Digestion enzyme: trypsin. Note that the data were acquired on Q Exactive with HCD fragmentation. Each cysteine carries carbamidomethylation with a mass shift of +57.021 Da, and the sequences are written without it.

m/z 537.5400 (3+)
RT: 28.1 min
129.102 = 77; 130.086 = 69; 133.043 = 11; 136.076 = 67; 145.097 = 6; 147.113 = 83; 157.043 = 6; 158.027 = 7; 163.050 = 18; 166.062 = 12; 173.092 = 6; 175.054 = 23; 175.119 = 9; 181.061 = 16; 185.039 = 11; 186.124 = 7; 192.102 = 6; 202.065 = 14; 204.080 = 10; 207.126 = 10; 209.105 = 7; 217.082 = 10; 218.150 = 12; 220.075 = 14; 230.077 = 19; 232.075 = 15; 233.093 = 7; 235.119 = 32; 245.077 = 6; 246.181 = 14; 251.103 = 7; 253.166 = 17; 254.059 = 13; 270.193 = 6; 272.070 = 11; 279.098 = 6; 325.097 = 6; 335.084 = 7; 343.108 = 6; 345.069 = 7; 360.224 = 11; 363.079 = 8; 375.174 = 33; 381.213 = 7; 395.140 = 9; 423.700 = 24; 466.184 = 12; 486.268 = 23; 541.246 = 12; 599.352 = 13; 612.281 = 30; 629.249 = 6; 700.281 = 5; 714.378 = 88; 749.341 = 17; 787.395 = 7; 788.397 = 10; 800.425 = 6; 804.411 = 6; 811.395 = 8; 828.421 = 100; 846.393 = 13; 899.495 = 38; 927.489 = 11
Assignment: [Acetyl]-CCATDDPHACYAK
Match confidence: strong, 90%
Modified residues: acetylation on the N-terminus
Chemical formula: C64H95N19O24S3
Mass error: +1.4 ppm
Share of listed intensity explained: 44%
Backbone bonds with an ion: 8 of 12
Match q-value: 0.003
Measured neutral mass: 1609.598 Da
Order not fixed by the main ion series: C1-C2, A3-D6
Ion assignments:
147.113: y1
218.150: y2
381.213: y3
541.246: y4
612.281: y5
749.341: y6
375.174: y6 2+
846.393: y7
423.700: y7 2+
363.079: b2
129.102: y1-H2O
130.086: y1-NH3
345.069: b2-H2O
175.054: a1
335.084: a2
395.140: internal ACY
466.184: internal PHAC
629.249: internal PHACY
133.043: Imm-C(cam)
136.076: Imm-Y